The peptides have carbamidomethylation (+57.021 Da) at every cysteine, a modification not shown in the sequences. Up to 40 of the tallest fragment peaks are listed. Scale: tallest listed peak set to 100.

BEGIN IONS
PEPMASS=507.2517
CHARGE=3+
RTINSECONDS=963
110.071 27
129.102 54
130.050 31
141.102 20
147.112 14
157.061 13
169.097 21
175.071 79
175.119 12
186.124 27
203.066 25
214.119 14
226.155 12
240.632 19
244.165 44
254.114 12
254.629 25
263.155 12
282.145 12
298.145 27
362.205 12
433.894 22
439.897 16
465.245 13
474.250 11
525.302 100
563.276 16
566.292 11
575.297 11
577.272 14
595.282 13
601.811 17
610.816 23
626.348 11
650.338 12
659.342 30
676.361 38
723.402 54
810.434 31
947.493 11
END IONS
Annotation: 525.30 = y5; 175.07 = a2; 723.40 = y7; 129.10 = y1-H2O; 244.17 = y2; 810.43 = y8; 659.34 = y13++; 110.07 = immonium H; 203.07 = b2; 610.82 = y12++; 169.10 = int(PA); 141.10 = int(PA-CO); 601.81 = y12-H2O++; 439.90 = y13+++; 147.11 = y1; 595.28 = b12++; 465.25 = y9-H2O++; 650.34 = y13-H2O++; 263.16 = y5++; 362.21 = y7++; 282.15 = int(PPS); 226.16 = y2-H2O; 566.29 = y11-H2O++; 575.30 = y11++; 947.49 = y9; 626.35 = y6; 474.25 = y9++
Sequence: DSPATTHSPTPPSPK, probability 99%
Mods: none; Calculated monoisotopic mass: 1518.7314 Da; Error: +1.2 ppm; Protein match: Nascent polypeptide-associated complex subunit alpha, muscle-specific form (NACA, E9PAV3); Observed mass: 1518.733 Da

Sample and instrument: The sample is from Homo sapiens. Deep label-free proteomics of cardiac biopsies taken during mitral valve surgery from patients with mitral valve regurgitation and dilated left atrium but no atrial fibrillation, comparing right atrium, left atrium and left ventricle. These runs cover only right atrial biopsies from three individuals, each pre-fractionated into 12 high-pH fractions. Experimental condition: material: right atrium biopsy; clinical group: mitral valve regurgitation; fraction: 4. Proteins were cut into peptides with trypsin. Note that the data were acquired on Q Exactive with HCD fragmentation.